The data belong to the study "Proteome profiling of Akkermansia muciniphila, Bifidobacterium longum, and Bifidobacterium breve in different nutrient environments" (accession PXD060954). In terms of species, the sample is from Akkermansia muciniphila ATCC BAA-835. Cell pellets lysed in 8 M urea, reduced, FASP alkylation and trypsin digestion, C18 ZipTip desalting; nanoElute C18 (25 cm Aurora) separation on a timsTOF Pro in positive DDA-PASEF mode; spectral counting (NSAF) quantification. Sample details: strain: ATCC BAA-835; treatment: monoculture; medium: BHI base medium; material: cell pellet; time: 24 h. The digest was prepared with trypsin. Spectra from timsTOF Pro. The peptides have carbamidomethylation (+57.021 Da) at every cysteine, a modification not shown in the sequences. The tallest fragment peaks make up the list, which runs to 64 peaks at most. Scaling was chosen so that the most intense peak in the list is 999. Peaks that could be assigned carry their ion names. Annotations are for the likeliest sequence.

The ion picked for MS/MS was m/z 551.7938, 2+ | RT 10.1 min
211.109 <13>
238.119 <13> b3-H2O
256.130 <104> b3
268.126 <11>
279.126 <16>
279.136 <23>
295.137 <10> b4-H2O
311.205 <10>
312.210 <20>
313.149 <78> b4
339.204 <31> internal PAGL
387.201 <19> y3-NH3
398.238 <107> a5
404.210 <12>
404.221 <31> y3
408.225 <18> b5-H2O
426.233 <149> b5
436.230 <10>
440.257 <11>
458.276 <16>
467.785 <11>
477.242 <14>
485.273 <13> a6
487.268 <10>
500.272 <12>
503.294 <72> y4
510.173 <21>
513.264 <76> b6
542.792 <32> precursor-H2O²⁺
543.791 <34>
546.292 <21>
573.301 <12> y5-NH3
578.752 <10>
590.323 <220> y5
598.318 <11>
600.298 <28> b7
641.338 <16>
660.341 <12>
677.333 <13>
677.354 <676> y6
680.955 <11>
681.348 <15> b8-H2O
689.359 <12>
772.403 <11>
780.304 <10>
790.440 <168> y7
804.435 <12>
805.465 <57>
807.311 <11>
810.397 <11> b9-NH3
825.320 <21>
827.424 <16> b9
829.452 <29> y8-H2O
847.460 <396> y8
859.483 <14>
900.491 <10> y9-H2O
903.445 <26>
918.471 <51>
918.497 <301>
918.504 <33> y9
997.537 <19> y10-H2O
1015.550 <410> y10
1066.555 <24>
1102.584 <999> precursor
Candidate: SPAGLSSVQTR
Match confidence: almost certain
Also possible: -
Modified residues: none
Formula: C45H79N15O17
Calculated monoisotopic mass: 1101.5778 Da
Bonds covered: 9 of 10
Protein match: beta-N-acetylhexosaminidase (Amuc_1924, B2UNM1)
Location: 476-486
Neutral mass: 1101.573 Da
Order not fixed by the main ion series: T10-R11